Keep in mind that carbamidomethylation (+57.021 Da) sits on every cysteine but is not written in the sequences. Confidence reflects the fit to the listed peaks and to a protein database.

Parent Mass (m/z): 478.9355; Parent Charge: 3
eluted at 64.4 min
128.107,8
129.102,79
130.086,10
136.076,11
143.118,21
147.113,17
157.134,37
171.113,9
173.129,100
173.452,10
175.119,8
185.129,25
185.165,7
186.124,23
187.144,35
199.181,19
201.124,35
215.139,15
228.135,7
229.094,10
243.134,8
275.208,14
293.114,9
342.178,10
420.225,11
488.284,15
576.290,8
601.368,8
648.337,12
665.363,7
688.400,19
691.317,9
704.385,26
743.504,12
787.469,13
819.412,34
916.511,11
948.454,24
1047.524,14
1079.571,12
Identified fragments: {"y1": 147.113, "y4": 488.284, "y5": 601.368, "y6": 688.400, "y7": 787.469, "y8": 916.511, "y9": 1079.571, "b2": 171.113, "b3": 228.135, "b6": 648.337, "y1-H2O": 129.102, "y1-NH3": 130.086, "a2": 143.118, "internal-LNN": 342.178, "internal-AGKY": 420.225, "imm(Y)": 136.076}
Putative peptide: VAGKYEVSLNNIK (prob. 99%)
Elemental formula: C64H107N17O20 | Calculated mass: 1433.7878 Da | Matched intensity: 35% | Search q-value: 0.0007 | Protein match: Fe(3+) ions import ATP-binding protein FbpC (fbpC, Q8RGC8) | Residues: 252-264

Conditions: Species of origin: Fusobacterium nucleatum subsp. nucleatum ATCC 23726. Cleavage enzyme: trypsin. Acquisition details: instrument Orbitrap Fusion, fragmentation HCD.